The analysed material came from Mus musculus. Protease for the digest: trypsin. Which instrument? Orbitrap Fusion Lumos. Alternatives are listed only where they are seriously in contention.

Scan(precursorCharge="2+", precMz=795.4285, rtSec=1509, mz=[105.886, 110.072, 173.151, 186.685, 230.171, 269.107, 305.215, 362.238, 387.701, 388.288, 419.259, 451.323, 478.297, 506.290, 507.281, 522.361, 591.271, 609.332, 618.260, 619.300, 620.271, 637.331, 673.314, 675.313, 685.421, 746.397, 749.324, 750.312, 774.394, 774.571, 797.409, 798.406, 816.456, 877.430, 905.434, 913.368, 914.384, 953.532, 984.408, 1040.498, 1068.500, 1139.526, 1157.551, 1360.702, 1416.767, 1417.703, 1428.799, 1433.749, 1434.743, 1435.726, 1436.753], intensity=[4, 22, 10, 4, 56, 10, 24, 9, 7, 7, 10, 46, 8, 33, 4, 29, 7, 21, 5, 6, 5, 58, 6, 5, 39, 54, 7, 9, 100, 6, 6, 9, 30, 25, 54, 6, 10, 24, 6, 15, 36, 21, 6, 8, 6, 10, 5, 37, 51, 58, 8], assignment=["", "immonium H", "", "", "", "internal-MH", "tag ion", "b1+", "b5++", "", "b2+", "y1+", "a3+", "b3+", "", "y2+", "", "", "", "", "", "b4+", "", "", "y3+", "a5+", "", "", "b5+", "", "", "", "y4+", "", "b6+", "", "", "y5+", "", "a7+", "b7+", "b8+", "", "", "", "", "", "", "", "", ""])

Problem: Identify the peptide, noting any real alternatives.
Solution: (tmtpro)-GGSMHMYAK(tmtpro)
P(correct): 0.99

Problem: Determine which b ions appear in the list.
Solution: b1, b2, b3, b4, b5, b6, b7 and b8.

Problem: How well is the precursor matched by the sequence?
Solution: We calculate m/z 795.4248, so the error is +4.6 ppm.

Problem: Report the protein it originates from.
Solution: Pyruvate dehydrogenase E1 component subunit alpha, somatic form, mitochondrial (Pdha1, P35486), residues 150 to 158.